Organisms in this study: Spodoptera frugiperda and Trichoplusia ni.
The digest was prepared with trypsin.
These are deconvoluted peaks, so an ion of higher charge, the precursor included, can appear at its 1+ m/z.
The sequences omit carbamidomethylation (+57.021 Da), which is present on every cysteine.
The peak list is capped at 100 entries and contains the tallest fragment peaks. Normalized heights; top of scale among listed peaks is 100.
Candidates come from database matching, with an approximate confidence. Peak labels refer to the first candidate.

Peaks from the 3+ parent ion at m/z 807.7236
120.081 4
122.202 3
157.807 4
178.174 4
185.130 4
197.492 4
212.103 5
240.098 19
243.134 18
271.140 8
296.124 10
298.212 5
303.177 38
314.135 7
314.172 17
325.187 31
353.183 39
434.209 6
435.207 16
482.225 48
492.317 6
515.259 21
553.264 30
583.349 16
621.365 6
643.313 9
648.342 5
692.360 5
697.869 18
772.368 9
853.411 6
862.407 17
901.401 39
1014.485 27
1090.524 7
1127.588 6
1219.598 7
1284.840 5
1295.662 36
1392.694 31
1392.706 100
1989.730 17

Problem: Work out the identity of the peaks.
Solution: 185.130 int(AI), 212.103 a2, 240.098 b2, 243.134 int(IE), 296.124 int(PSE-H2O), 298.212 int(AIL), 303.177 y2, 314.135 int(PSE), 314.172 int(IEA), 325.187 a3, 353.183 b3, 482.225 b4, 492.317 int(PPAIL), 515.259 y4, 553.264 b5, 621.365 int(PPAILE), 643.313 y5, 648.342 y11 2+, 772.368 y6, 853.411 y15 2+, 901.401 y7, 1014.485 y8, 1127.588 y9, 1295.662 y11, 1392.706 y12

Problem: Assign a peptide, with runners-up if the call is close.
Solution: [Gln->pyro-Glu]-QQIEAYPSEPPAILEEQPDQR - 99%

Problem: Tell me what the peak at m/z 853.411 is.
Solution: m/z 853.411, ion y15 2+, the last 15 residues (PSEPPAILEEQPDQR), charge 2+.

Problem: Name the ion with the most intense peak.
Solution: m/z 1392.706 = y12; the last 12 residues (PPAILEEQPDQR), charge 1+.